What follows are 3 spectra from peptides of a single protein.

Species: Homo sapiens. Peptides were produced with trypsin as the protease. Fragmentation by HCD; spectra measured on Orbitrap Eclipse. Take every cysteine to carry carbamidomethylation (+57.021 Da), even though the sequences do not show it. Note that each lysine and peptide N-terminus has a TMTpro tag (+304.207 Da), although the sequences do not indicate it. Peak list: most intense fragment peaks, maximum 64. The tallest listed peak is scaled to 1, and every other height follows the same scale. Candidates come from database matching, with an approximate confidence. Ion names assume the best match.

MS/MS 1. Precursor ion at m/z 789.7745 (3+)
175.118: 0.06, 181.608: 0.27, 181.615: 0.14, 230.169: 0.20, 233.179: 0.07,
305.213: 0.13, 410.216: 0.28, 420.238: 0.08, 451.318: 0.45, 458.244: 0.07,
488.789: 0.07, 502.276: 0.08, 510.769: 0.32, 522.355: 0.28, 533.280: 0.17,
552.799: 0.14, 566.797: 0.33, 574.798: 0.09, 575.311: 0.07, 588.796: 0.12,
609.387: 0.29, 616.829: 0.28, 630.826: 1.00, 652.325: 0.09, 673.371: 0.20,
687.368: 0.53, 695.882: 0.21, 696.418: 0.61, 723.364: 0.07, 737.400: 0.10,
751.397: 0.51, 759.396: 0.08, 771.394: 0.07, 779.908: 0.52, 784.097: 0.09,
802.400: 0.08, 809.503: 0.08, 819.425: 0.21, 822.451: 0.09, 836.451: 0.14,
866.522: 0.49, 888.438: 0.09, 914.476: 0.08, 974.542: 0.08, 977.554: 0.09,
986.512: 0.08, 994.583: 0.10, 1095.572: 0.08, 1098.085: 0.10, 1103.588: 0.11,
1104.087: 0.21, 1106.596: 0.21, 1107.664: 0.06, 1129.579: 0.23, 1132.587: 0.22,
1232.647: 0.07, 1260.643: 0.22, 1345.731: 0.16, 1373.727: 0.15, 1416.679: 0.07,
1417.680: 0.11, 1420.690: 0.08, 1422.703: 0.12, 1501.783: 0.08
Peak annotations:
intact tag: 305.213
b4++: 410.216
b1: 420.238
y1: 451.318
b5-NH3++: 458.244
y7-H2O++: 488.789
b6++: 502.276
y2: 522.355
b7++: 566.797
y3: 609.387
b8++: 630.826
b9++: 687.368
y4: 696.418
b10++: 751.397
b11-NH3++: 771.394
b11++: 779.908
p-NH3+++: 784.097
b4-NH3: 802.400
y5: 809.503
b4: 819.425
b12++: 836.451
y6: 866.522
b14-H2O++: 914.476
y15++: 974.542
y7-NH3: 977.554
b6-NH3: 986.512
y7: 994.583
y8: 1107.664
b7: 1132.587
a8: 1232.647
b8: 1260.643
a9: 1345.731
b9: 1373.727
b10: 1501.783
Candidate: DRQDLAEQLQGLSSAK (confidence 99%)

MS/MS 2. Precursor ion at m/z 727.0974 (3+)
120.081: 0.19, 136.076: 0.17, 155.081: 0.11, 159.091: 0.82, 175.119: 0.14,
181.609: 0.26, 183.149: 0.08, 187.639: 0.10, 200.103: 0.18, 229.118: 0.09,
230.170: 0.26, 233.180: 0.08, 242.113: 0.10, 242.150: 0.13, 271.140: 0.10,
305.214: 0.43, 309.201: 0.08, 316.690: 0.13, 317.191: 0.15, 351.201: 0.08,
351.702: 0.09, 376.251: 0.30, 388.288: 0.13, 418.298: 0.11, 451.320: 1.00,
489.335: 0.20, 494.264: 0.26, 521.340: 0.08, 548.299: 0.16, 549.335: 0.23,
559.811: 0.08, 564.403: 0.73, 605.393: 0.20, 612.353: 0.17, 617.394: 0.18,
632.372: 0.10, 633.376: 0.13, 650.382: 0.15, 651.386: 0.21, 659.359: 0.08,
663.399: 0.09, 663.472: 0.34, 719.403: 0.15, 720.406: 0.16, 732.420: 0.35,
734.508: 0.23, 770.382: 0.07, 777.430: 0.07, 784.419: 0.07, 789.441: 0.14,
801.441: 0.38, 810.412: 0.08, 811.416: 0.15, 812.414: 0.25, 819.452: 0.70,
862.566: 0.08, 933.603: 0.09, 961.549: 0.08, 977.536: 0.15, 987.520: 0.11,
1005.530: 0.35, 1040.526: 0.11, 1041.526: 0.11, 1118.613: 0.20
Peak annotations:
imm. W: 159.091
internal QA: 200.103
internal LQ: 242.150
internal AQA: 271.140
intact tag: 305.214
b1: 376.251
y1: 451.320
b2: 489.335
y2: 564.403
b3: 617.394
y3: 663.472
b4: 732.420
y4: 734.508
b5-H2O: 801.441
b5: 819.452
y5: 862.566
y6: 933.603
a6: 977.536
b6-H2O: 987.520
b6: 1005.530
b7: 1118.613
Candidate: ALQDSWLQAQAVLK (confidence 99%)

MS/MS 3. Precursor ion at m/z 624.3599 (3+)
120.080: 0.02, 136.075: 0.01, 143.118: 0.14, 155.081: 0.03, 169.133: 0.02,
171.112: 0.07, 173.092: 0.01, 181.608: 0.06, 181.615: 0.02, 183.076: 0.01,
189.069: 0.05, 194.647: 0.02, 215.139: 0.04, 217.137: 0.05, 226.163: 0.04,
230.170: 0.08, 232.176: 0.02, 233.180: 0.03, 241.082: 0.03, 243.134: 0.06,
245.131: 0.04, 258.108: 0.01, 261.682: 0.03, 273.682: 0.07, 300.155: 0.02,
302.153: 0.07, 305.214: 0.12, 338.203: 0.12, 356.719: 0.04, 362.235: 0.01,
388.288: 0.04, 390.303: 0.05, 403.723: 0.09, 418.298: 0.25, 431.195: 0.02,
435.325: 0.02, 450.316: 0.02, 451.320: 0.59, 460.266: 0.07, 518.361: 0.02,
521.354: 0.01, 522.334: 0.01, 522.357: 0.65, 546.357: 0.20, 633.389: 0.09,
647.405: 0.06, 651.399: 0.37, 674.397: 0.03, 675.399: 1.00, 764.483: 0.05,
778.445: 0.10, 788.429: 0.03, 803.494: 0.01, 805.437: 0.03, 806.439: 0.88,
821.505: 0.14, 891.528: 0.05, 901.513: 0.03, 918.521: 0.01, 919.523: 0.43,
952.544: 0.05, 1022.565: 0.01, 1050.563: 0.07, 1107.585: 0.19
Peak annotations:
internal GL-CO: 143.118
internal GL: 171.112
internal MG: 189.069
internal LE-CO: 215.139
internal ML-CO: 217.137
y1++: 226.163
internal LE: 243.134
internal ML: 245.131
internal QE: 258.108
y2++: 261.682
internal GLE: 300.155
internal LMG: 302.153
intact tag: 305.214
a1: 390.303
b1: 418.298
internal MGLE: 431.195
y1: 451.320
a2: 518.361
y2: 522.357
b2: 546.357
y3-H2O: 633.389
a3: 647.405
y3: 651.399
b3: 675.399
y4: 764.483
a4: 778.445
b4-H2O: 788.429
y5-H2O: 803.494
b4: 806.439
y5: 821.505
a5: 891.528
b5-H2O: 901.513
b5: 919.523
y6: 952.544
a6: 1022.565
b6: 1050.563
b7: 1107.585
Candidate: LQEMLMGLEAK (confidence 99%)

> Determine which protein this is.
Centrosome-associated protein CEP250 (CEP250, Q9BV73).